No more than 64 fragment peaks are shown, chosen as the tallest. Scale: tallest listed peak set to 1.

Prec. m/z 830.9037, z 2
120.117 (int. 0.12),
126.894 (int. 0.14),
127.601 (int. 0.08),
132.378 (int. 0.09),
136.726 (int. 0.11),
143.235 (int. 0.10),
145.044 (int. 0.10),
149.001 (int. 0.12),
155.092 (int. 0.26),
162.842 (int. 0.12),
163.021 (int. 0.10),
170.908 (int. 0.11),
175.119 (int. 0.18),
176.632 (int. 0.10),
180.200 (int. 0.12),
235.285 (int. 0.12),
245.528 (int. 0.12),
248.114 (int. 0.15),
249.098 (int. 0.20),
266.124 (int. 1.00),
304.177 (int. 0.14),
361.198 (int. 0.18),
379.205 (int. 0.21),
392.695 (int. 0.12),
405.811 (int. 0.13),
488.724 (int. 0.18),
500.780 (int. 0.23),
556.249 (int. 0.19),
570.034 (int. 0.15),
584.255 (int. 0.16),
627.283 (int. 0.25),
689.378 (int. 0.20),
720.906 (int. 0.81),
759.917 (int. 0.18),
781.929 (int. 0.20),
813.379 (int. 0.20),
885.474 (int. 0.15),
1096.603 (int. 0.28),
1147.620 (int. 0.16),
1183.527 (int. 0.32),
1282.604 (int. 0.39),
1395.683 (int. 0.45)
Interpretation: HQLVEADIQAHEDR, probability 90%
Formula: C69H109N23O25 | Calculated mass: 1659.7965 Da | Precursor error: -2.2 ppm | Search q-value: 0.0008 | Measured neutral mass: 1659.793 Da | Stretches of unproven order: H1-Q2, E5-Q9, H11-D13
Annotated peaks: 175.12 is y1+, 248.11 is b2-H2O+, 249.10 is b2-NH3+, 266.12 is b2+, 361.20 is b3-H2O+, 379.21 is b3+, 556.25 is y4+, 627.28 is y5+, 1183.53 is y10+, 1282.60 is y11+, 1395.68 is y12+

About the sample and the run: The digestion used trypsin. The instrument in this experiment was Orbitrap Fusion.